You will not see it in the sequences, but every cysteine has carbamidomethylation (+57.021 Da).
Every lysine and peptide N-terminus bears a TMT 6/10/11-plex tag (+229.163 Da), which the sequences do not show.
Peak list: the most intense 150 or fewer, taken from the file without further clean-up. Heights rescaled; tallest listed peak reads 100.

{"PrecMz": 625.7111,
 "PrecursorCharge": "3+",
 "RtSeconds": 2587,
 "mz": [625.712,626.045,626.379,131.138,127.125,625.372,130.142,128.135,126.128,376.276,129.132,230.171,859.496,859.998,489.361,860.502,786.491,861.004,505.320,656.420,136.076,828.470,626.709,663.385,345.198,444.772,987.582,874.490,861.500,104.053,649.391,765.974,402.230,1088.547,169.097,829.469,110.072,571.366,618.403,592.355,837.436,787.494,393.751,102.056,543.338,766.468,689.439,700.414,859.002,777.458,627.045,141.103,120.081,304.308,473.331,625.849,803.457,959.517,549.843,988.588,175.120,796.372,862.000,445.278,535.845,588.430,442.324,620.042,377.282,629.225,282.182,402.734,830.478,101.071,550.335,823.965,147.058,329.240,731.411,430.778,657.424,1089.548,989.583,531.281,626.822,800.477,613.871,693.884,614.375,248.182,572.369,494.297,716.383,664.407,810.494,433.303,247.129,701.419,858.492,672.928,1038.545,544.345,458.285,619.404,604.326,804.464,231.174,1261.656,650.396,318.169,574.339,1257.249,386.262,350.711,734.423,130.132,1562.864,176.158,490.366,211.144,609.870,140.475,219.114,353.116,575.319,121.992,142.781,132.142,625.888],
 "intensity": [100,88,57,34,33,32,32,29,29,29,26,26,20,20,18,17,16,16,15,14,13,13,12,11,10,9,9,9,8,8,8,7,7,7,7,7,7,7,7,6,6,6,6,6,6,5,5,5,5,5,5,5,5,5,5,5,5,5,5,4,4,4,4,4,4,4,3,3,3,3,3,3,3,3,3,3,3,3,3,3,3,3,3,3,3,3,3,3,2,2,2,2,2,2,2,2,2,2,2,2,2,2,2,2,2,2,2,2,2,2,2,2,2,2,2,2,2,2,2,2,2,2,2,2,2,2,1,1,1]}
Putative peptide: DWKPLQCLK
Posterior probability: 0.99
PTMs: only the fixed ones
Formula: C78[13C]12H146N17[15N]3O20S
Intensity explained: 55%
Bond coverage: 7 of 8
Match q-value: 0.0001
Precursor neutral mass: 1874.111 Da
Residues whose order the peaks leave open: P4-L5
Assigned peaks: imm(Q) (101.071), reporter ion (126.128), reporter ion (127.125), reporter ion (128.135), reporter ion (129.132), reporter ion (130.132), reporter ion (130.142), reporter ion (131.138), reporter ion isotope (132.142), tag ion (230.171), tag ion isotope (231.174), b1 (345.198), y1 (376.276), y1 isotope (377.282), b3 2+ (444.772), b3 2+ isotope (445.278), y2 (489.361), y2 isotope (490.366), y6 2+ (494.297), b2 (531.281), b5 2+ (549.843), b6 2+ (613.871), b6 2+ isotope (614.375), precursor 3+ (625.712), precursor 3+ isotope (626.045), precursor 3+ 2nd isotope (626.379), precursor 3+ 3rd isotope (626.709), y3 (649.391), y3 isotope (650.396), y7 2+ (672.928), b7 2+ (693.884), y8 2+ (765.974), y4 (777.458), y6 (987.582), y6 isotope (988.588), y6 2nd isotope (989.583)
Looks chimeric with: VIEEQMEPALEK [z=3] - b2 (442.324), y2 (505.320), b3 (571.366), y3 (618.403), y4 (689.439), b4 (700.414), y5 (786.491), b5 (828.470), b7 (1088.547)

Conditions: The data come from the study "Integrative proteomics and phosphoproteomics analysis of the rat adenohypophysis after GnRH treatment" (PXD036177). The material is from Rattus norvegicus. Experimental condition: material: adenohypophysis; multiplexed conditions: negative control and GnRH (gonadorelin) treated. Peptides were generated by digestion with trypsin. Spectra were recorded on Q Exactive HF using HCD fragmentation.